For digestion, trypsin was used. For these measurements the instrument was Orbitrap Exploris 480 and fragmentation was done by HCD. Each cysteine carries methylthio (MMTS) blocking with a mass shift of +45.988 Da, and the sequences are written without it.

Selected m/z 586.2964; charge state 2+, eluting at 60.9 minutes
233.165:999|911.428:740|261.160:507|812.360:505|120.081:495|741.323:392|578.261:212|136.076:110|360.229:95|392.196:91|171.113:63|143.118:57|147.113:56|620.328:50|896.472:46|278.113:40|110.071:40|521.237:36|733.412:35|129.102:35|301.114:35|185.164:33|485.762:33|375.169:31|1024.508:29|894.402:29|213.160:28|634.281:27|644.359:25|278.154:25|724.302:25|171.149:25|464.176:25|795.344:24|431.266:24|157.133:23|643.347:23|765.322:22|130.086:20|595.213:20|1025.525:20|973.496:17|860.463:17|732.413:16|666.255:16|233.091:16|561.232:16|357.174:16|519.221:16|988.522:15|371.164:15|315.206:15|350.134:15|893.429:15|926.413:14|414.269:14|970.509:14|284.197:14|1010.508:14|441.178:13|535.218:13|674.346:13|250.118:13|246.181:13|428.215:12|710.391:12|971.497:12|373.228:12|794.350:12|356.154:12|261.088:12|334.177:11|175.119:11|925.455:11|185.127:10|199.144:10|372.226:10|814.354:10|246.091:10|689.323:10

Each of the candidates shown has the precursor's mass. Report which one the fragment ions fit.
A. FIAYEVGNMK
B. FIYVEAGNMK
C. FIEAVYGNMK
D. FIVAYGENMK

D, i.e. FIVAYGENMK.

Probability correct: 99%
Peak assignments: F immonium at 120.081, y1-H2O at 129.102, y1-NH3 at 130.086, Y immonium at 136.076, VA-CO internal at 143.118, y1 at 147.113, VA internal at 171.113, IV-CO internal at 185.164, IV internal at 213.160, a2 at 233.165, NM internal at 246.091, b2 at 261.160, y2 at 278.154, IVA internal at 284.197, GEN internal at 301.114, VAY internal at 334.177, YGE internal at 350.134, b3 at 360.229, y6^2+ at 371.164, y3-NH3 at 375.169, y3 at 392.196, b4 at 431.266, YGEN internal at 464.176, y4 at 521.237, y5-NH3 at 561.232, y5 at 578.261, y6-NH3 at 724.302, y6 at 741.323, y7-H2O at 794.350, y7 at 812.360, y8-NH3 at 894.402, y8 at 911.428, y9 at 1024.508
Looks chimeric with: YNYLSLDSAK [z=2] - b2 at 278.113, b3 at 441.178, y6 at 620.328, y7 at 733.412, y8 at 896.472, y9 at 1010.508